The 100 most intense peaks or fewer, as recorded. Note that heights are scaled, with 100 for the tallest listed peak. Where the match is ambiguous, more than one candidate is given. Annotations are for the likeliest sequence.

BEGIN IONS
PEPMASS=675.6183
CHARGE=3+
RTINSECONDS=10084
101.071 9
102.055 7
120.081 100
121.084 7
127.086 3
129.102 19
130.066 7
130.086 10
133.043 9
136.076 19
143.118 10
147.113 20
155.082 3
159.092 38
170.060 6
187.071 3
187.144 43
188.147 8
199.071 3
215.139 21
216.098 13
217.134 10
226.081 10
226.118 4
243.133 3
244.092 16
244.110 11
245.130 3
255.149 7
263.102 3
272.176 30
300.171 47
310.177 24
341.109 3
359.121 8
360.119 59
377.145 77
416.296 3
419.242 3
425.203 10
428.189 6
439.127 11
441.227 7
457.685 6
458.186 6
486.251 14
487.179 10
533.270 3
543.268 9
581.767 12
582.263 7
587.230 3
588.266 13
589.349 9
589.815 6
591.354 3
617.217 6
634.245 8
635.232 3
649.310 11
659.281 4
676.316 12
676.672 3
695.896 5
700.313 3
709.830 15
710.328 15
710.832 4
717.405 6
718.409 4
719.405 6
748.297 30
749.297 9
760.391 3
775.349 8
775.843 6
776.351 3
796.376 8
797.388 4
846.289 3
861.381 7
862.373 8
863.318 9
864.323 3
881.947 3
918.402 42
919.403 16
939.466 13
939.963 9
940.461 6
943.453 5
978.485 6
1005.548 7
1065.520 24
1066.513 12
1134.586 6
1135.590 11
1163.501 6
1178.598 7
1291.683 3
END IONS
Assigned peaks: 147.113 y1 +K | 310.177 y2 +Y | 425.203 y3 +D | 588.266 y4 +Y | 748.297 y5 +C[+57.0215] | 861.381 y6 +L | 918.402 y7 +G | 581.767 y9^2 +PF | 244.092 b2 +NE | 359.121 b3 +D | 487.179 b4 +Q | 634.245 b5 +F | 863.318 b8 +GN[+0.9840]G | 129.102 y1-H2O | 130.086 y1-NH3 | 659.281 y11-NH3^2 | 226.081 b2-H2O | 341.109 b3-H2O | 617.217 b5-NH3 | 846.289 b8-NH3 | 216.098 a2 | 377.145 FGN[+0.9840]G internal | 439.127 C[+57.0215]YD internal | 101.071 immonium Q | 102.055 immonium E | 120.081 immonium F | 133.043 immonium C(cam) | 136.076 immonium Y | 121.084 immonium F+i | 582.263 y9^2+i | 749.297 y5+i | 864.323 b8+i | 919.403 y7+i
First choice: NEDQFGN[+0.9840]GPFGLC[+57.0215]YDYK
Assignment confidence: 98%
Calculated mass: 2023.8258 Da
Precursor error: +3.6 ppm
Explained intensity: 46%
Protein's organism: Homo sapiens
Observed mass: 2023.833 Da

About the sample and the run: Origin (species): Homo sapiens. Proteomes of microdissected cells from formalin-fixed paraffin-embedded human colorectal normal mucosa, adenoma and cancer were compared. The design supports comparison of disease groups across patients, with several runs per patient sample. Experimental condition: material: colorectal tissue, microdissected cells (FFPE); clinical group: normal mucosa. Proteins were cut into peptides with trypsin. Peptide fragmentation: HCD.